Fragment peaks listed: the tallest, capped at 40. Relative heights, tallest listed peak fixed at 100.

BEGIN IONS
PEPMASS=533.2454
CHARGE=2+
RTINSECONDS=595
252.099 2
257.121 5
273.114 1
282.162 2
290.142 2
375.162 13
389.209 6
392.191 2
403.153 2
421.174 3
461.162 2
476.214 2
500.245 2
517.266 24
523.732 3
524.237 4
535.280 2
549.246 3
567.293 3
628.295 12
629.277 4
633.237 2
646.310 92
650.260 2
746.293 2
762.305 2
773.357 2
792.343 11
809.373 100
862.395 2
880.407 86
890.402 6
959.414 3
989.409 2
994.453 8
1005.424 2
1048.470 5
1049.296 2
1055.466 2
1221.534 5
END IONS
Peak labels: 290.142 = y2; 389.209 = y3; 517.266 = y4; 646.310 = y5; 809.373 = y6; 880.407 = y7; 994.453 = y8; 257.121 = b3; 273.114 = y2-NH3; 500.245 = y4-NH3; 628.295 = y5-H2O; 629.277 = y5-NH3; 792.343 = y6-NH3; 862.395 = y7-H2O; 403.153 = b4-NH3; 524.237 = precursor-H2O²⁺
First choice: ANAYEQVDR, 99%
Mods: none
Formula: C44H68N14O17
Precursor error: -11.7 ppm
Matched intensity: 83%
Backbone bonds with an ion: 7 of 8
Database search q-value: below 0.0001
Taxon: Periconia digitata
Residues the ladder does not order: D8-R9

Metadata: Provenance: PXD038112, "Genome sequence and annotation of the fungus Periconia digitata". Sample organism: Periconia digitata. Experimental condition: strain: Y3 (CNCM I-4278); material: mycelium. Proteins were proteolysed with trypsin. The peptides were measured on timsTOF Pro.